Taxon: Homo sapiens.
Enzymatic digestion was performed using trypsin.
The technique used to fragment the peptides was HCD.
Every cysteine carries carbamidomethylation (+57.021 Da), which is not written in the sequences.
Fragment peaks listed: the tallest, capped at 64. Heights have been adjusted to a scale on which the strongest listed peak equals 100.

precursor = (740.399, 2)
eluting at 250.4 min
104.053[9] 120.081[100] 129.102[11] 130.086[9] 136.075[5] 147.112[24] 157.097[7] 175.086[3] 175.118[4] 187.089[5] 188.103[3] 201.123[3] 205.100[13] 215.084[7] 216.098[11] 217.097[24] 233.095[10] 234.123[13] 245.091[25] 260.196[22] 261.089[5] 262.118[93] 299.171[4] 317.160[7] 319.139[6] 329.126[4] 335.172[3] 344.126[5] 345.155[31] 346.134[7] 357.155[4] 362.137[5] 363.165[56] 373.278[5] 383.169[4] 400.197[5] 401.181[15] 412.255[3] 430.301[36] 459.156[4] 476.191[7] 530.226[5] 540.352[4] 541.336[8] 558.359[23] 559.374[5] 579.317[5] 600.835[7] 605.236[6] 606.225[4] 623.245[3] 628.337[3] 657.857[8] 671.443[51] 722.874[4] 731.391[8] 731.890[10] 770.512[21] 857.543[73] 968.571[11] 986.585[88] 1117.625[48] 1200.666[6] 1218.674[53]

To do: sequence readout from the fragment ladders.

Precursor m/z 740.399, charge 2+, neutral mass 1478.783 Da.

Take water plus a proton (19.018) as the start and read the y series from the C-terminus:
y1 147.112: +128.094 = K
y2 260.196: +113.084 = L/I
y3 373.278: +113.082 = L/I
y4 430.301: +57.023 = G
y5 558.359: +128.058 = Q
y6 671.443: +113.084 = L/I
y7 770.512: +99.069 = V
y8 857.543: +87.031 = S
y9 986.585: +129.042 = E
y10 1117.625: +131.040 = M
y11 1218.674: +101.049 = T
Step from the final y ion to the whole peptide (MH+): 261.12 = perhaps F + N (order unknown)

b series read N-terminus first; origin at a proton (1.007):
b2 262.118: +261.111 = perhaps F + N (order unknown)
b3 363.165: +101.047 = T
b5 623.245: +260.080 = perhaps E + M (order unknown)

These steps get as far as <261.111>TMESVLQGLLK, leaving the gaps open. Read L as L or I.

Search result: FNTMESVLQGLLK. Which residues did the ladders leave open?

Gap 261.111 -> FN (261.111)
The peptide's calculated mass is 1478.780 Da.

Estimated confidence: almost certain, 99%
Peak labels: {"y1": 147.11, "y2": 260.20, "y3": 373.28, "y4": 430.30, "y5": 558.36, "y6": 671.44, "y7": 770.51, "y8": 857.54, "y9": 986.59, "y10": 1117.63, "y11": 1218.67, "b2": 262.12, "b3": 363.17, "b5": 623.25, "y1-18": 129.10, "y1-17": 130.09, "y5-17": 541.34, "y9-18": 968.57, "y11-18": 1200.67, "y11-18(2+)": 600.84, "y12-18(2+)": 657.86, "b2-17": 245.09, "b3-18": 345.16, "b3-17": 346.13, "b4-18": 476.19, "b5-18": 605.24, "b5-17": 606.23, "a2": 234.12, "a3": 335.17, "precursor-18(2+)": 731.39, "int NT-28": 188.10, "int TM-28": 205.10, "int TM-18": 215.08, "int NT": 216.10, "int TM": 233.10, "int ME": 261.09, "int LQG": 299.17, "int TME-18": 344.13, "int TME": 362.14, "int LQGL": 412.26, "Imm-M": 104.05, "Imm-F": 120.08, "precursor-18(2+) M+1": 731.89}